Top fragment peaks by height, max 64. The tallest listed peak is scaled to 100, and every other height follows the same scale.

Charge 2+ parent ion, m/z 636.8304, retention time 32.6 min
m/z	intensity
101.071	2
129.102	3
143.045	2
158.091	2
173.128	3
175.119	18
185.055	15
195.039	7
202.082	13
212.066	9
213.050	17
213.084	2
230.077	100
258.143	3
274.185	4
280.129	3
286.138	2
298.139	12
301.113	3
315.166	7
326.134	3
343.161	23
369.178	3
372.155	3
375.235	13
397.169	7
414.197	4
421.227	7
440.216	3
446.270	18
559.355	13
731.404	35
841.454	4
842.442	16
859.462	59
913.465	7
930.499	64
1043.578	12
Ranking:
1. DNLAQD[+57.0215]LATVR	probable, 90%
Mods: carbamidomethylation on D6; Chemical formula: C52H89N17O20; Calculated monoisotopic mass: 1271.6470 Da; Explained intensity: 89%; Backbone bonds with an ion: 9 of 10; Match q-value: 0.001; Protein: Glial fibrillary acidic protein (GFAP, P14136); Taxon: Homo sapiens; Order not fixed by the main ion series: D1-N2
Peak labels:
ion	m/z
imm(Q)	101.071
y1-NH3	158.091
y1	175.119
a2	202.082
b2-H2O	212.066
b2-NH3	213.050
b2	230.077
internal-D[+57.0215]L-CO	258.143
y2	274.185
internal-D[+57.0215]L	286.138
internal-QD[+57.0215]	301.113
a3	315.166
b3-NH3	326.134
b3	343.161
y3	375.235
b4-NH3	397.169
b4	414.197
y7-H2O 2+	421.227
y4	446.270
y5	559.355
y6	731.404
y7-H2O	841.454
y7-NH3	842.442
y7	859.462
y8-NH3	913.465
y8	930.499
y9	1043.578

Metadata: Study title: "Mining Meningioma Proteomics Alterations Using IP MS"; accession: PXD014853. The sample under study is from Homo sapiens. Recorded for this sample: material: brain tumor tissue lysate; treatment: immunoprecipitation with anti-ANXA2 antibody; extract: ANXA2 immunoprecipitate, SDS-PAGE separated. The proteins were cleaved with trypsin. Mass spectrometer Q Exactive, fragmentation HCD.